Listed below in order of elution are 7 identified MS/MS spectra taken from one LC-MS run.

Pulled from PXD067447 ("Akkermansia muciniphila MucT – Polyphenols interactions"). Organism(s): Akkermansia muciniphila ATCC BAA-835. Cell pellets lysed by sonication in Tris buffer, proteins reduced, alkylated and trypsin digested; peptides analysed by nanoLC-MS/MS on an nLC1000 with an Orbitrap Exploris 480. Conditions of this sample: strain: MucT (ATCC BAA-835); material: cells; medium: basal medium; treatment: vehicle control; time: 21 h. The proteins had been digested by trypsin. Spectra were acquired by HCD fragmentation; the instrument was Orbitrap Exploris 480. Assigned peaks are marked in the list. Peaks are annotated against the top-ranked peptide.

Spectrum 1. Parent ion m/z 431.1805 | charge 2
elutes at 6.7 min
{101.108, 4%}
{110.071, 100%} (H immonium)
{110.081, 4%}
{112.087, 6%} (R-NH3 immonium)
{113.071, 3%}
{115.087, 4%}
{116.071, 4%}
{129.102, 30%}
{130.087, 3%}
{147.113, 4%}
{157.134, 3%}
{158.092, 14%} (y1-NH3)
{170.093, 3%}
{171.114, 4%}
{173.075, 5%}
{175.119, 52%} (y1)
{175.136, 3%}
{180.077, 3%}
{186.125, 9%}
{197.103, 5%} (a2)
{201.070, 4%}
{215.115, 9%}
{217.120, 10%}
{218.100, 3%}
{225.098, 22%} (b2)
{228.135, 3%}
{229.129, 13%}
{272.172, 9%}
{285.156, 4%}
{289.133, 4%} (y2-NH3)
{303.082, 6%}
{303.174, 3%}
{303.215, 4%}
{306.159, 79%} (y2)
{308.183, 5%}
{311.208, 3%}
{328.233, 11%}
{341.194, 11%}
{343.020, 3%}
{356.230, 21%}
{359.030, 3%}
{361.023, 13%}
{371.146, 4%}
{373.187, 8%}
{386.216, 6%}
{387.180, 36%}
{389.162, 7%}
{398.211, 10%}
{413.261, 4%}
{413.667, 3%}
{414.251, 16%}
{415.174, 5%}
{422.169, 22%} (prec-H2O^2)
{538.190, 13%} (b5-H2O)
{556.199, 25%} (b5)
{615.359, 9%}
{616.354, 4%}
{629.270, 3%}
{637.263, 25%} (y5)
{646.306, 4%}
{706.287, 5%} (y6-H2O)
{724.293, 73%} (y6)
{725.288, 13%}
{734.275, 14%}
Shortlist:
- HSSEDMR (prob. 98%)
PTMs: none; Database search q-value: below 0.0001; Precursor neutral mass: 860.346 Da

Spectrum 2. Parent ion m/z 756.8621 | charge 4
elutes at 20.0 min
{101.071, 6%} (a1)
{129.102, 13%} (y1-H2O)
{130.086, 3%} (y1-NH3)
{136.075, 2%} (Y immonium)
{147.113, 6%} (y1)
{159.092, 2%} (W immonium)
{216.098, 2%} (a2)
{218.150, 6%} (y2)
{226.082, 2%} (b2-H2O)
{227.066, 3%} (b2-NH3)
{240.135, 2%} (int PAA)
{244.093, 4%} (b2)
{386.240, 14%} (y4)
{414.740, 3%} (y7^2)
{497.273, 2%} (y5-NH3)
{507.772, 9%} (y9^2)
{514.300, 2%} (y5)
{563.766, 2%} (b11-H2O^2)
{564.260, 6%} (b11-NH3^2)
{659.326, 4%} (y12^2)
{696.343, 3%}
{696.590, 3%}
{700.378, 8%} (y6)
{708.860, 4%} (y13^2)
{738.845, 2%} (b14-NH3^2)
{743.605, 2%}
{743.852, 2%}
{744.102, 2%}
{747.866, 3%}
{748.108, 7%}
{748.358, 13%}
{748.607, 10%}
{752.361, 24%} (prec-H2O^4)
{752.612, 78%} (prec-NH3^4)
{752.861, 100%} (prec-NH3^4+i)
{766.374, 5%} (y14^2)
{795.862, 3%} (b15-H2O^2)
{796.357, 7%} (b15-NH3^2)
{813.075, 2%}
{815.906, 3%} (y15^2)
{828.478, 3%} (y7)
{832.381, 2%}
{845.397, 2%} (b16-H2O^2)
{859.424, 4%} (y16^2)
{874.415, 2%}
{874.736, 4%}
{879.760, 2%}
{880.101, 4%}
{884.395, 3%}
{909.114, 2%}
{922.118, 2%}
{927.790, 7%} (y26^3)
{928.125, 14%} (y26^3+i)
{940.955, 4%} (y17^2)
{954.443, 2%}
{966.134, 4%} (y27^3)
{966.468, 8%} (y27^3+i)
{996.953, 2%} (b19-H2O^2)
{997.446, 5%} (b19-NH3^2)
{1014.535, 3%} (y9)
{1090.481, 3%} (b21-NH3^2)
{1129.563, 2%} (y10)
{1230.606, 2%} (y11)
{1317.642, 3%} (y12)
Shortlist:
- QDGSSNGRVKDYSVDVSTDGEKWQPAAK (prob. 99%)
PTMs: none; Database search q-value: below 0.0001; Precursor neutral mass: 3023.419 Da

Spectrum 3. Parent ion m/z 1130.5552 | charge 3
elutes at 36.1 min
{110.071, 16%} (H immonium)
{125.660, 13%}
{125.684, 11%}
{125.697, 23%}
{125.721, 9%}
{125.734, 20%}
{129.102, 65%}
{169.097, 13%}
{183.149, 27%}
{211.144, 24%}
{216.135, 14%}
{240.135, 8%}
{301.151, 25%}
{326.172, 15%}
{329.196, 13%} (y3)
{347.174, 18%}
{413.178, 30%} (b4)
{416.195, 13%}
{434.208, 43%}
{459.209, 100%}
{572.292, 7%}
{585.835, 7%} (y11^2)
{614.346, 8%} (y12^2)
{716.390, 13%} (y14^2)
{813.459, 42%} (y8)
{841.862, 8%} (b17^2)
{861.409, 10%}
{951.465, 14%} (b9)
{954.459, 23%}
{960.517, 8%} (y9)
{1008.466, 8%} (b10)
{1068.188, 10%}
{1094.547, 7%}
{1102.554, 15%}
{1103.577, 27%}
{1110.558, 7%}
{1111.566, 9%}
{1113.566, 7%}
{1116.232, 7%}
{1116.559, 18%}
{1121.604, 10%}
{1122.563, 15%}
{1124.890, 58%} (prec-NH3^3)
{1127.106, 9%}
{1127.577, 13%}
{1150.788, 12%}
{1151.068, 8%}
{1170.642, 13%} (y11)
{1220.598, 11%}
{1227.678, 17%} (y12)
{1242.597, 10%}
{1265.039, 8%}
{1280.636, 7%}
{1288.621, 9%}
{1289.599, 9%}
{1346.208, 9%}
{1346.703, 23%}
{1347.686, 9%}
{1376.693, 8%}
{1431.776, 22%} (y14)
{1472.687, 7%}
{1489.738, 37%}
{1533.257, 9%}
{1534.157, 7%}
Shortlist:
- STHSPEQALGACGEQADYIGFGPLFPTGTKPGR (prob. 90%)
PTMs: none; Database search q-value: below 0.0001; Precursor neutral mass: 3388.644 Da

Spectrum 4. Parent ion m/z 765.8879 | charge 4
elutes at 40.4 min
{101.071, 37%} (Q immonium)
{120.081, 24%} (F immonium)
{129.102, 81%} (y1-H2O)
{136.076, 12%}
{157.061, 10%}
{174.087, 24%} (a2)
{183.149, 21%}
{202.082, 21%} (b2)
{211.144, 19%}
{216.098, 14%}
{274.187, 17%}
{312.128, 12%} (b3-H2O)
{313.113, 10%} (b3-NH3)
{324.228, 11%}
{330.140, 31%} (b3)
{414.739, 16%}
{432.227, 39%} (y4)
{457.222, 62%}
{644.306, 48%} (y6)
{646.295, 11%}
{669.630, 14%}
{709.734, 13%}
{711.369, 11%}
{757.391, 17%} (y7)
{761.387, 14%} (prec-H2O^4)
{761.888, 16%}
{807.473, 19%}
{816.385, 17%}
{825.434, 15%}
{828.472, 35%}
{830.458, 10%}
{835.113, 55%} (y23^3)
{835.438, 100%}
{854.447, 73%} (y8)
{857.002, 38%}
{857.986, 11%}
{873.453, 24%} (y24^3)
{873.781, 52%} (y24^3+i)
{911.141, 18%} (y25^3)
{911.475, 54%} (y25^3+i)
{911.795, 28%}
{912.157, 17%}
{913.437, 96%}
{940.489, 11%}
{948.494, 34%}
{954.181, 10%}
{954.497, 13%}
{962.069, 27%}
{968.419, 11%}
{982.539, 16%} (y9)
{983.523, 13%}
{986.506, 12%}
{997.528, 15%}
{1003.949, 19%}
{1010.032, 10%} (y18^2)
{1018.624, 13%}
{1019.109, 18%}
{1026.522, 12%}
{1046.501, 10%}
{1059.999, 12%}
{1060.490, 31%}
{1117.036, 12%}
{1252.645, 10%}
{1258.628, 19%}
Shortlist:
- NSQIDPAGMKEFMKGISMLKPIPDGPMK (prob. 90%)
PTMs: none; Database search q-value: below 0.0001; Precursor neutral mass: 3059.522 Da

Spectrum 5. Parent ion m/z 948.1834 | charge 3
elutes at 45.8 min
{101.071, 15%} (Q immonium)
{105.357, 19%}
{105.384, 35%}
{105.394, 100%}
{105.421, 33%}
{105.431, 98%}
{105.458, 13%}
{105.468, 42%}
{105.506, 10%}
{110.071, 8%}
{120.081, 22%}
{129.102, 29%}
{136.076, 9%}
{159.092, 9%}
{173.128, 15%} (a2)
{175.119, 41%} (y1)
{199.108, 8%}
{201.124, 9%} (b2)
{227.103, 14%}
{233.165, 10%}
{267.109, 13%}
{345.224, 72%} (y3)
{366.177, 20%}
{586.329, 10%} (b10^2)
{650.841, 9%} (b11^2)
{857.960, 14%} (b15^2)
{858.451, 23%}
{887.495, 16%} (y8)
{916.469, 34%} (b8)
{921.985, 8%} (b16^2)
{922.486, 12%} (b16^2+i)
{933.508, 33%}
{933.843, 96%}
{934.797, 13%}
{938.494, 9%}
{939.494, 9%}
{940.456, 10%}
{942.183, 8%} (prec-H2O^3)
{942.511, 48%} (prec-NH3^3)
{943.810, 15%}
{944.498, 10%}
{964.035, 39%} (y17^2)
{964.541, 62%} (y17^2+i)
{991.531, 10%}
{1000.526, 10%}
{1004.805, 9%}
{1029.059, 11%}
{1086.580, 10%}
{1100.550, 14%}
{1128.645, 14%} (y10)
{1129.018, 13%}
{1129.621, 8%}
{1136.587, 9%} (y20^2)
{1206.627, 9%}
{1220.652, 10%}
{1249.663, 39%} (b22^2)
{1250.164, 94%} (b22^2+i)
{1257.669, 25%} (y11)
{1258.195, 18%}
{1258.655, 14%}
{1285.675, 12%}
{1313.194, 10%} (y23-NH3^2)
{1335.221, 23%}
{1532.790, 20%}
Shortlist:
- TVTIRSEEVREALTEQLNTIVDAVR (prob. 90%)
PTMs: none; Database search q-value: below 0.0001; Precursor neutral mass: 2841.528 Da

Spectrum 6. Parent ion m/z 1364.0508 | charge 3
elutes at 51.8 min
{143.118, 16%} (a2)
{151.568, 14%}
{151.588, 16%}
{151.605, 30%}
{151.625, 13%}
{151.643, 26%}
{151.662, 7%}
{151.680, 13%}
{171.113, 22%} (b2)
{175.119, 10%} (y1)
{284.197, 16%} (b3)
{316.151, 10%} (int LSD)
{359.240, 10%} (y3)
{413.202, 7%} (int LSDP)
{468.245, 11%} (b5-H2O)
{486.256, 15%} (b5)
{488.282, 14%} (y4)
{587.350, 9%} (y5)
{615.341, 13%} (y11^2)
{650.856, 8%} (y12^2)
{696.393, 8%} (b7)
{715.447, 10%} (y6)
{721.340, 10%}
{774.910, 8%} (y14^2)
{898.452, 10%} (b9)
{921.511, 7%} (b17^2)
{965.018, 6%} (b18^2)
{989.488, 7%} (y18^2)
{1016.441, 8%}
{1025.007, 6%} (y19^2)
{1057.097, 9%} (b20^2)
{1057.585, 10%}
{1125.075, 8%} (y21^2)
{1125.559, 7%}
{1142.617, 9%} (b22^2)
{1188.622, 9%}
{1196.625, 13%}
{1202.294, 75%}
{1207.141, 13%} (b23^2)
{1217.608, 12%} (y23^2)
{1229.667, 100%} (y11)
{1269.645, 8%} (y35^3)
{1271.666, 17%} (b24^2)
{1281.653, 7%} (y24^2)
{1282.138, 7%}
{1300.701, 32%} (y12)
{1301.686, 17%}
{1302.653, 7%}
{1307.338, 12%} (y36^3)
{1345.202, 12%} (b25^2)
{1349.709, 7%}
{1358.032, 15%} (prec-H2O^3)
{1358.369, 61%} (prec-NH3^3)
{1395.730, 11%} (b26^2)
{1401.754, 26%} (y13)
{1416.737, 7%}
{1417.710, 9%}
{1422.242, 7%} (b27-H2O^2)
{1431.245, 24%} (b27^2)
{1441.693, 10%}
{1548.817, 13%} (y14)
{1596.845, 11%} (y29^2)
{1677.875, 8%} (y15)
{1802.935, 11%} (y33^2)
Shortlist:
- AVLSDPISDFLTRLKNASLAGNEEFTAPCSNIKVEIAR (prob. 99%)
PTMs: none; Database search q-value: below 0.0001; Precursor neutral mass: 4089.131 Da

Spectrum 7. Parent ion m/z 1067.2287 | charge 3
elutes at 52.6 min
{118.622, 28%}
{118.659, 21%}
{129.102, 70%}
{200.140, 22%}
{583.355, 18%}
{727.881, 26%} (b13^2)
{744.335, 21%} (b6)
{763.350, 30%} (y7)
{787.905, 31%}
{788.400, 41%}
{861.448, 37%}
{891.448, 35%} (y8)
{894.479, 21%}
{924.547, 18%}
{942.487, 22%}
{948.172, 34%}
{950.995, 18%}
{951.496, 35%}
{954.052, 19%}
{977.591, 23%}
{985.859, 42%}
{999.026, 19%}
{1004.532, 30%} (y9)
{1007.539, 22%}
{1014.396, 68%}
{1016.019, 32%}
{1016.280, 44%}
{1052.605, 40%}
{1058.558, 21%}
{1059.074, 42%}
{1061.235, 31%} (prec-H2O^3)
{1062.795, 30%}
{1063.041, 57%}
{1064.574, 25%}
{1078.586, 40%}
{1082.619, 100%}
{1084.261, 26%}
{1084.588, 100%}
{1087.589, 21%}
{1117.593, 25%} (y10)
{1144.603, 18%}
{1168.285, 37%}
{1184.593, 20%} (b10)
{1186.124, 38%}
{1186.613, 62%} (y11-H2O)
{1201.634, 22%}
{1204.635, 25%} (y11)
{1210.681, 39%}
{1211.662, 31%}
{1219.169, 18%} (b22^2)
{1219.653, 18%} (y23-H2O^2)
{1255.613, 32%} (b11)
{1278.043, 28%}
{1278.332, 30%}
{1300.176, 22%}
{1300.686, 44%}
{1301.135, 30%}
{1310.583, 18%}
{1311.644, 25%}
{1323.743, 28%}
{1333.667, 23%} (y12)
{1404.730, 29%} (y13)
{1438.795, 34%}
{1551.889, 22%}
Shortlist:
- RGQWTDQQLAAKAVELAESILKQSNAGMR (prob. 90%)
PTMs: none; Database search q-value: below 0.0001; Precursor neutral mass: 3198.664 Da
Probable co-eluting peptide: NIKNLLDLQPEEAIAAILR (2+, m/z 1067.62): b5 = 583.355, b8 = 924.547, b9 = 1052.605, y10 = 1082.619, y11 = 1210.681, y13 = 1438.795